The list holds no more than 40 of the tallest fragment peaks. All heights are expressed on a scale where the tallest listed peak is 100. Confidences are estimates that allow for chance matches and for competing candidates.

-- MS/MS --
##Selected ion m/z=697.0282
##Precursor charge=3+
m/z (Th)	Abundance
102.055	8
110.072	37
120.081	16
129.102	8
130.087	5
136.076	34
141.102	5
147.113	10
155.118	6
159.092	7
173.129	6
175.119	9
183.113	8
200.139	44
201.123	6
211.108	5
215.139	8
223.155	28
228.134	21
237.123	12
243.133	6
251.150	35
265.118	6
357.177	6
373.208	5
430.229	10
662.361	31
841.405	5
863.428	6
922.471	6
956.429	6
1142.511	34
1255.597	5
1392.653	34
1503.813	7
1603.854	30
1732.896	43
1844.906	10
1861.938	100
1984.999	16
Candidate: NLEETGLREIANSPAGVYR [strong]
Elemental formula: C89H145N27O31 | Calculated monoisotopic mass: 2088.0600 Da | Precursor error: +1.3 ppm | Bonds covered: 6 of 18 | Measured neutral mass: 2088.063 Da | Order taken from the database: N1-L2, T5-A11, N12-S13, P14-Y18
Fragment matches: 1861.938 is y17 | 200.139 is a2 | 1732.896 is y16 | 136.076 is immonium Y | 662.361 is y6 | 1603.854 is y15 | 228.134 is b2 | 1844.906 is y17-NH3 | 175.119 is y1 | 215.139 is internal-LE-CO | 102.055 is immonium E | 243.133 is internal-LE | 357.177 is b3 | 863.428 is y8 | 922.471 is y17-H2O²⁺ | 211.108 is b2-NH3

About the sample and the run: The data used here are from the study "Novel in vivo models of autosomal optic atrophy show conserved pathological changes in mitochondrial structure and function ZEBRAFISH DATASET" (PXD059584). Species of origin: Danio rerio. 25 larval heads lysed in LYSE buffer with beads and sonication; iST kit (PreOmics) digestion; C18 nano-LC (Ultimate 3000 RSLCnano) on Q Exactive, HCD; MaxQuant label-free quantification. Experimental condition: material: larval heads. The proteins were cleaved with trypsin. The instrument was Q Exactive. Multiply charged fragments may be listed at their singly charged m/z, since the data were charge-deconvoluted.